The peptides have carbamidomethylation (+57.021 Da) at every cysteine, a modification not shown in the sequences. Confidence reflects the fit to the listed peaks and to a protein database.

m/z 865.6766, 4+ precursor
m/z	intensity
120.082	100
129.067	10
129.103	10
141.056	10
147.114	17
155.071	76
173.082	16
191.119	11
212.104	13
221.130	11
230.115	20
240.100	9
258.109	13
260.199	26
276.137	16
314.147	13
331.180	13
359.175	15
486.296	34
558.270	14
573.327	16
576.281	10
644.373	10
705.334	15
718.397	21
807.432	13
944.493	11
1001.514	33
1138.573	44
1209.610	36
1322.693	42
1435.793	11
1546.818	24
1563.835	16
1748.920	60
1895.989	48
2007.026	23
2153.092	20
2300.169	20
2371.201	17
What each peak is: 147.114 y1, 260.199 y2, 486.296 y4, 573.327 y5, 807.432 y7, 944.493 y8, 1001.514 y9, 1138.573 y10, 1209.610 y11, 1322.693 y12, 1435.793 y13, 718.397 y13++, 1563.835 y14, 1748.920 y16, 1895.989 y17, 2153.092 y19, 2300.169 y20, 2371.201 y21, 129.103 y1-H2O, 1546.818 y14-NH3, 2007.026 y18-NH3, 129.067 internal-AG, 212.104 internal-AGT-H2O, 230.115 internal-AGT, 240.100 internal-EQ-H2O, 258.109 internal-EQ, 276.137 internal-FQ, 314.147 internal-GQQ, 120.082 F immonium
Peptide call: EIDARAGTFQAFEQFGQQLLAHGHYASPEIK (99%)
Theoretical neutral mass: 3458.7008 Da
Mass error: -6.8 ppm
Protein match: Spectrin alpha chain, non-erythrocytic 1 (SPTAN1, Q13813)
Peptide ends: one end was not made by the enzyme

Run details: Species sampled: Homo sapiens. The sample: strain: Jurkat clone E6-1; material: cells; medium: RPMI-1640 with 10% FBS. Cleavage enzyme: trypsin. For these measurements the instrument was Q Exactive. Peaks come from MaxQuant's processed lists, in which most multiply charged fragments are given as 1+.